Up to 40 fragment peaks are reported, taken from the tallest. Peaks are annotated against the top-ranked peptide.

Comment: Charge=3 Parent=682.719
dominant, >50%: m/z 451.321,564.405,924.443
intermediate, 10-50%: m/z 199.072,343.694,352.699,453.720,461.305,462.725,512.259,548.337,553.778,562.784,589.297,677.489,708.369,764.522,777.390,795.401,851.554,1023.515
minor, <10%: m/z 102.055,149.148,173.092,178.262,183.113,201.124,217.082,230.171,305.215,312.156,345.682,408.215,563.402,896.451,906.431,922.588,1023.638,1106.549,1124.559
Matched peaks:
102.055 → Imm-E
173.092 → internal-TA
183.113 → internal-VT-H2O
199.072 → internal-SE-H2O
201.124 → internal-VT
217.082 → internal-SE
305.215 → intact tag
451.321 → y1
461.305 → b2
548.337 → b3
564.405 → y2
677.489 → y3
708.369 → b4
764.522 → y4
777.390 → b5-H2O
795.401 → b5
851.554 → y5
896.451 → a6
906.431 → b6-H2O
922.588 → y6
924.443 → b6
1023.515 → b7
1023.638 → y7
1106.549 → b8-H2O
1124.559 → b8
Likeliest peptide: [TMTpro]-GVSC[Carbamidomethyl]SEVTASSLIK[TMTpro] 99%
PTMs: a TMTpro tag on the N-terminus, carbamidomethylation on C4 and a TMTpro tag on K14
Chemical formula: C75[13C]14H154N18[15N]4O29S
Calculated mass: 2045.1324 Da
Intensity explained: 71%
Bond coverage: 12 of 13
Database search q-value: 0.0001
Source protein: Beta-adducin (Add2, Q9QYB8)
Position in protein: 174-187
Protein's organism: Mus musculus
Observed mass: 2045.135 Da

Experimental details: This one is from Mus musculus. Proteins were cut into peptides with trypsin. For these measurements the instrument was Orbitrap Fusion Lumos and fragmentation was done by HCD.